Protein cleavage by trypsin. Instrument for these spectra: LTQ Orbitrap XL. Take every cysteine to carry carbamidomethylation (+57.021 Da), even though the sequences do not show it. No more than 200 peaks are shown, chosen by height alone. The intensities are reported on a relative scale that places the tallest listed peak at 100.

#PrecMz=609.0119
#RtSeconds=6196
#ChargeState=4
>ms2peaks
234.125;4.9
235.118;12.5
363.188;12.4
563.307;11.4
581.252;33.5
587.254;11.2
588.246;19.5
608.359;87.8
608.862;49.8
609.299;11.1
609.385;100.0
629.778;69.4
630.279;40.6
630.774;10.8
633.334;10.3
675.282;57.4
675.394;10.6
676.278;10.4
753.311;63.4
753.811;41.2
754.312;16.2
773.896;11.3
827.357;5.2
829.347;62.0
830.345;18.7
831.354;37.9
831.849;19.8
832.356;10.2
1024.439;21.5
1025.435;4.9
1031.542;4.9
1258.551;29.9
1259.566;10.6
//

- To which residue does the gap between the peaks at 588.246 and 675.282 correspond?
  It works out to 87.036, which fits serine (S) (residue mass 87.032).

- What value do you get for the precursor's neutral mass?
  2432.018 Da, from (m/z − 1.00728) × 4.

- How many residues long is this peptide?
  21 residues.

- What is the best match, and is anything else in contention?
  ASEHYSPGVSCPHCWDSLSEK (confidence 99%)

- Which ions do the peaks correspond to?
  235.118: PH internal, 363.188: y3, 563.307: y5, 581.252: y9++, 588.246: b5, 629.778: y10++, 630.279: y10++ isotope, 675.282: b6, 753.311: y12++, 753.811: y12++ isotope, 754.312: y12++ 2nd isotope, 829.347: b8, 830.345: b8 isotope, 831.354: y14++, 831.849: y14++ isotope, 832.356: y14++ 2nd isotope, 1024.439: y8, 1025.435: y8 isotope, 1258.551: y10

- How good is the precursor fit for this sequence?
  From the calculated m/z, 609.0113, an error of +1.0 ppm follows.

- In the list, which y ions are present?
  y3, y5, y8, y9, y10, y12 and y14.

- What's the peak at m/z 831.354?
  The peak at m/z 831.354 is y14++: the last 14 residues (GVSCPHCWDSLSEK), charge 2+.